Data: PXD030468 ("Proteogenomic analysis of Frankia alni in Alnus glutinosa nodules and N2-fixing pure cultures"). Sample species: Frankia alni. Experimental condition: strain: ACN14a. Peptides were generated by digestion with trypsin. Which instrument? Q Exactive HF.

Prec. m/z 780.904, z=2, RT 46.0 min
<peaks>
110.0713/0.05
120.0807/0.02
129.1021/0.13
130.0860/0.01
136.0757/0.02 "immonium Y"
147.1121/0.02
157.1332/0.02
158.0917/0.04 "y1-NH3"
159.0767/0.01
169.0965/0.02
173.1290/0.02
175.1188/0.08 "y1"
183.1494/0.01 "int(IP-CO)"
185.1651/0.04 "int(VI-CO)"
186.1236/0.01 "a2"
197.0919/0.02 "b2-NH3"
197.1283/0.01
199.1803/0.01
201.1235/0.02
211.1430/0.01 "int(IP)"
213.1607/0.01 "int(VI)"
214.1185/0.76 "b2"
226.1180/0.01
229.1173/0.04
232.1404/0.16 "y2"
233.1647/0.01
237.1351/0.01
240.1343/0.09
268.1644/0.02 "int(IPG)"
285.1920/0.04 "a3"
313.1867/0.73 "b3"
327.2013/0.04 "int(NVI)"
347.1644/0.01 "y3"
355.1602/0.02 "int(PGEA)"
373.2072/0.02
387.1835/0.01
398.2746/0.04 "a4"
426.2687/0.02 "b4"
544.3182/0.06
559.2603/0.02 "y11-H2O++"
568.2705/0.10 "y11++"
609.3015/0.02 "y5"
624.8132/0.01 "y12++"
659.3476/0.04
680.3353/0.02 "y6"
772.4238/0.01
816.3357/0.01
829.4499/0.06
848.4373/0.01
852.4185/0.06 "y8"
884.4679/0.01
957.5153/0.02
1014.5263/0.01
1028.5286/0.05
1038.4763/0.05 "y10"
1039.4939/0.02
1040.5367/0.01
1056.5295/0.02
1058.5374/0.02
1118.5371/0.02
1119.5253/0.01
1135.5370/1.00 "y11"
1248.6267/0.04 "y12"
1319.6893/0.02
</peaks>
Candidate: VNVIPGEATAYVDGR - secure
Mods: none
Formula: C68H109N19O23
Explained intensity: 78%
Backbone bonds with an ion: 10 of 14
Taxon: Frankia alni
Precursor neutral mass: 1559.793 Da
Stretches of unproven order: V1-N2, G6-E7, A8-T9, Y11-V12